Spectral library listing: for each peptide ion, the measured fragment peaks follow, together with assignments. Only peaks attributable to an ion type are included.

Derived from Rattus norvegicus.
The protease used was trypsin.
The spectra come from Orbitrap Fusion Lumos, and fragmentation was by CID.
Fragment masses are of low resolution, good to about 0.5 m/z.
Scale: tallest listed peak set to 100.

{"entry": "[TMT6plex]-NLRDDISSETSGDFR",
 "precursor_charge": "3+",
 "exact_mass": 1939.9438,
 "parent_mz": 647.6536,
 "moz": [1099.58,1098.55,843.37,810.36,682.21,641.74,630.34,581.18,478.93,422.40,364.66,322.22,305.16],
 "y": [2,5,2,100,3,6,8,2,2,22,2,42,3],
 "annotation": ["y10 M+1","y10","b5","b13^2+","y6","p-18^3+","b9^2+","y5","b6^2+","b5^2+","b4^2+","y2","y2-17"]}
Estimated probability: 99%

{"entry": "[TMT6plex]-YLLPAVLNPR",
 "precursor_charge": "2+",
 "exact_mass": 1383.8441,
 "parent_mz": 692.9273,
 "moz": [1210.73,1113.76,999.61,992.59,886.58,879.54,787.56,766.40,683.85,652.31,619.39,591.36,581.34,506.25,478.22,394.33,393.24,369.18,365.21,272.20],
 "y": [5,8,7,37,16,39,6,100,22,4,85,4,4,46,10,3,17,4,7,6],
 "annotation": ["b9","b8","b7","y9","b6","y8","b5","y7","p-18^2+","y6-17","b3","a3","y5-17","b2","a2","b1 M+1","b1","y3-17","a1","y2"]}
Estimated probability: 99%

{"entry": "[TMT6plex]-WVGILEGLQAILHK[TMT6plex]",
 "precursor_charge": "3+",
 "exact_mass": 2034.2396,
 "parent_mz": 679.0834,
 "moz": [984.52,810.55,739.40,649.13,626.36,514.32,513.27,493.05,376.20],
 "y": [17,18,16,100,43,24,65,30,34],
 "annotation": ["b7","y5 or y13^2+","y4","b10^2+","y3","y2 M+1","y2","b7^2+","y1"]}
Estimated probability: 99%

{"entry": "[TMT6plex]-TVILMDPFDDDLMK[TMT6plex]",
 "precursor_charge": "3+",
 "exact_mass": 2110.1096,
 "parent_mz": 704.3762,
 "moz": [1492.77,1491.75,1147.67,1146.70,965.42,903.49,902.51,868.66,851.45,850.41,802.89,788.61,787.52,746.32,735.37,662.99,657.35,656.37,621.48,620.39,605.32,602.39,596.45,544.41,543.39,508.28,507.28,500.50,489.24,430.26,377.25,376.28],
 "y": [8,11,2,3,4,15,34,100,2,4,87,17,29,19,5,10,3,8,4,9,16,2,7,4,17,18,94,6,2,6,10,81],
 "annotation": ["b11 M+1","b11","b8 M+1","b8","y6","b6 M+1","b6","b13^2+","y5 M+1","y5","b12^2+","b5 M+1","b5","b11^2+","y4","y9^2+","b4 M+1","b4","y3 M+1","y3","y8^2+","y3-18","y8-18^2+","b3 M+1","b3","y2 M+1","y2","b7^2+","y2-18","b2","y1 M+1","y1"]}
Estimated probability: 99%

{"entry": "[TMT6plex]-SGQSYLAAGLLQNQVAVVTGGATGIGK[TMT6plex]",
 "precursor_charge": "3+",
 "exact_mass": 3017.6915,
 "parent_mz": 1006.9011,
 "moz": [1418.82,1322.31,1293.71,1290.73,1284.92,1228.29,1208.84,1188.66,1178.75,1177.58,1158.21,1122.56,1090.76,1089.64,1085.16,1077.36,1065.69,1056.72,1015.25,991.83,990.74,979.57,978.53,965.54,936.49,915.96,889.54,880.66,871.64,865.35,832.54,830.90,775.48,704.47,603.38,546.36,433.24],
 "y": [21,27,84,19,21,59,53,19,20,43,56,31,20,49,37,51,46,22,54,20,100,38,28,52,45,53,51,89,27,28,36,20,21,42,49,21,52],
 "annotation": ["b12","b26^2+","b25^2+","b11","b25-18^2+","b24-18^2+","b23^2+","y11","b10 M+1","b10","b22^2+","b21^2+","y10 M+1","y10","b20-18^2+","y21^2+","b19^2+","b19-18^2+","b18^2+","y9 M+1","y9","a8","y18^2+","b17^2+","b7","b16^2+","y8","b15^2+","b15-18^2+","b6 or y16^2+","y7","b14^2+","y6","y5","y4","y3","y2"]}
Estimated probability: 99%

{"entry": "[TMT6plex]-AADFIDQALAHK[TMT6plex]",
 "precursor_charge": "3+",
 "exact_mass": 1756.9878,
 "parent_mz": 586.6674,
 "moz": [1245.73,1061.65,862.44,748.43,747.56,729.30,697.41,691.64,635.18,634.24,580.76,531.34,514.25,513.28,495.79,448.67,431.57,384.85,377.20,376.33,349.23,292.74],
 "y": [14,14,32,36,62,15,24,34,11,25,39,100,11,65,19,17,18,13,12,69,9,11],
 "annotation": ["b10","b8","b6","b5 M+1","b5","y11^2+ or b5-18","y4","b11^2+","b4 M+1","b4","p-18^3+","b8^2+","y2 M+1","y2","b7^2+","y6^2+","b6^2+","y5^2+","y1 M+1","y1","y4^2+","y3^2+"]}
Estimated probability: 99%